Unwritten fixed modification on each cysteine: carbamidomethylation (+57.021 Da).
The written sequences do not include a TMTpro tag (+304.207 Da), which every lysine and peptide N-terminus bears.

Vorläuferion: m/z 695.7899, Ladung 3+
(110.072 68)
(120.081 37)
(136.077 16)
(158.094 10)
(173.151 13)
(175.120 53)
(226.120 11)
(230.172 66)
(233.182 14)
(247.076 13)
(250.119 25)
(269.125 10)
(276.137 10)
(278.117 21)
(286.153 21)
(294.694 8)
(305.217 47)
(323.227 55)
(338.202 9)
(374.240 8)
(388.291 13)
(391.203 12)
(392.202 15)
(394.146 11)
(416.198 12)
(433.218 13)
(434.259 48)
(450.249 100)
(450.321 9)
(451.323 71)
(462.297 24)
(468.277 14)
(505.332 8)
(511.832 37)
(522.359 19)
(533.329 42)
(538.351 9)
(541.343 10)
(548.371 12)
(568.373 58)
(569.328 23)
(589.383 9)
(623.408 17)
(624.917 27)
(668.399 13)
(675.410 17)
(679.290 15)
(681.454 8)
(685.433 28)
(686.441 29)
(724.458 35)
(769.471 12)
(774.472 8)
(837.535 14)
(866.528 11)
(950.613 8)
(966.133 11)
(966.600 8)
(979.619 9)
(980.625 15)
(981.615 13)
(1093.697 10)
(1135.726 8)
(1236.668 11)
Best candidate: GKEVIIITTAK
Match probability: 99%
Alternatives: n/a
Modified residues: only the fixed ones | Elemental formula: C77[13C]21H172N16[15N]6O25 | Calculated mass: 2084.3391 Da | Precursor mass error: +4.2 ppm | Intensity explained: 27% | Cleavages seen: 8 of 10 | Taxon: Mus musculus
What each peak is:
(110.072 68) (?)
(120.081 37) (?)
(136.077 16) (?)
(158.094 10) (?)
(173.151 13) (?)
(175.120 53) (?)
(226.120 11) (?)
(230.172 66) (?)
(233.182 14) (?)
(247.076 13) (?)
(250.119 25) (?)
(269.125 10) (?)
(276.137 10) (?)
(278.117 21) (?)
(286.153 21) (?)
(294.694 8) (?)
(305.217 47) (cleaved tag)
(323.227 55) (?)
(338.202 9) (?)
(374.240 8) (?)
(388.291 13) (?)
(391.203 12) (?)
(392.202 15) (?)
(394.146 11) (?)
(416.198 12) (?)
(433.218 13) (?)
(434.259 48) (?)
(450.249 100) (?)
(450.321 9) (?)
(451.323 71) (y1)
(462.297 24) (b3²⁺)
(468.277 14) (?)
(505.332 8) (y2-NH3)
(511.832 37) (b4²⁺)
(522.359 19) (y2)
(533.329 42) (?)
(538.351 9) (?)
(541.343 10) (?)
(548.371 12) (?)
(568.373 58) (b5²⁺)
(569.328 23) (?)
(589.383 9) (?)
(623.408 17) (y3)
(624.917 27) (b6²⁺)
(668.399 13) (?)
(675.410 17) (?)
(679.290 15) (?)
(681.454 8) (b7²⁺)
(685.433 28) (?)
(686.441 29) (?)
(724.458 35) (y4)
(769.471 12) (?)
(774.472 8) (?)
(837.535 14) (y5)
(866.528 11) (?)
(950.613 8) (?)
(966.133 11) (?)
(966.600 8) (?)
(979.619 9) (?)
(980.625 15) (?)
(981.615 13) (?)
(1093.697 10) (?)
(1135.726 8) (b5)
(1236.668 11) (?)

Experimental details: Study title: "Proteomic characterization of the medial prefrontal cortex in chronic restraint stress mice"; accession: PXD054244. Taxonomy: Mus musculus. The sample: material: medial prefrontal cortex. Enzymatic digestion was performed using trypsin. MS used: Orbitrap Fusion Lumos.